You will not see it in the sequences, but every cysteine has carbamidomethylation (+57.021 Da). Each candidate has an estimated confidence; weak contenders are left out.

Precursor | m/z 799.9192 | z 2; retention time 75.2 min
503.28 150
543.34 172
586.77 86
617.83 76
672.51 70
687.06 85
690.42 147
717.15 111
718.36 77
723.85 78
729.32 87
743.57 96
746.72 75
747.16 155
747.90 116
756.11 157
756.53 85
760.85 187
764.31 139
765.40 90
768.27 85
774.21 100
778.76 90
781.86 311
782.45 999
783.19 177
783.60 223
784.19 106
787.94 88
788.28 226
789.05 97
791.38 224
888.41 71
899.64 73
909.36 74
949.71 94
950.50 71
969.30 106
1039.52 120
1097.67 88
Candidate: [-17.0265]-QFLMFSATFPVTVK 90%
Modifications: cyclisation to pyroglutamate on the N-terminus
Elemental formula: C78H115N15O19S
Cleavages seen: 3 of 13
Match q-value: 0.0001
Measured neutral mass: 1597.824 Da
Order not fixed by the main ion series: Q1-M4, F5-T8, P10-K14
Peaks accounted for:
503.28 150 b4
543.34 172 y5
586.77 86 ?
617.83 76 ?
672.51 70 y6-H2O
687.06 85 ?
690.42 147 y6
717.15 111 ?
718.36 77 ?
723.85 78 ?
729.32 87 ?
743.57 96 ?
746.72 75 ?
747.16 155 ?
747.90 116 ?
756.11 157 ?
756.53 85 ?
760.85 187 ?
764.31 139 ?
765.40 90 ?
768.27 85 ?
774.21 100 ?
778.76 90 ?
781.86 311 ?
782.45 999 ?
783.19 177 ?
783.60 223 ?
784.19 106 ?
787.94 88 ?
788.28 226 ?
789.05 97 ?
791.38 224 ?
888.41 71 ?
899.64 73 ?
909.36 74 b8
949.71 94 ?
950.50 71 ?
969.30 106 ?
1039.52 120 b9-NH3
1097.67 88 ?

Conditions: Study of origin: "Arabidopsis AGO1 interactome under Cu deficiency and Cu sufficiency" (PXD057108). Sample from Arabidopsis thaliana. Recorded for this sample: strain: Col-0; material: seedlings; time: 12 days growth; extract: Strep-Tactin affinity purification of TST-AGO1 complexes. Protease: trypsin. Run on Orbitrap Fusion, fragmented with CID. Fragment tolerance: 0.5 m/z.